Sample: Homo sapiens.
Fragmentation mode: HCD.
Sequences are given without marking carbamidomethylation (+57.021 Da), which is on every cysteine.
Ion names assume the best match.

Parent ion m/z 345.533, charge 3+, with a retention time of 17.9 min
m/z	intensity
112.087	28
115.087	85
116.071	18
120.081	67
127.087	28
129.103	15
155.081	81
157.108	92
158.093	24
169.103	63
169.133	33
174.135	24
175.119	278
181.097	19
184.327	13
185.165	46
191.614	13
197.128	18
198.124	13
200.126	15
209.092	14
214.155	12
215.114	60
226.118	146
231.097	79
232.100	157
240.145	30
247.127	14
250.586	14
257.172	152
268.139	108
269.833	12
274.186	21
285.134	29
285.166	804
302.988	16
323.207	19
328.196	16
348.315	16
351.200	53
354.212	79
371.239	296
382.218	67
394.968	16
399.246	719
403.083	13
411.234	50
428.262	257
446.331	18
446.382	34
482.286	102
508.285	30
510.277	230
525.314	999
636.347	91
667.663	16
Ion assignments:
112.087  imm. R-NH3
127.087  internal PG-CO
155.081  internal PG
157.108  y(1)-H2O
158.093  y(1)-NH3
169.133  internal PV-CO
175.119  y(1)
191.614  b(3)^2
197.128  internal PV
198.124  internal QP-CO
226.118  internal QP
247.127  b(4)-NH3^2
257.172  a(2)
268.139  b(2)-NH3
274.186  y(2)
285.166  b(2)
351.200  internal PGPV
354.212  y(3)-NH3
371.239  y(3)
382.218  b(3)
411.234  y(4)-NH3
428.262  y(4)
482.286  a(4)
508.285  y(5)-NH3
510.277  b(4)
525.314  y(5)
636.347  y(6)-NH3
Top candidate: RQPQPGPVR [near certain]
Molecular formula: C44H75N17O12
Monoisotopic mass: 1033.5781 Da
Share of listed intensity explained: 71%
Bond coverage: 7 of 8
From protein: A disintegrin and metalloproteinase with thrombospondin motifs 12 (ADAMTS12, P58397)
Residues: 28-36
Species: Homo sapiens
Order not shown by the fragments: R1-Q2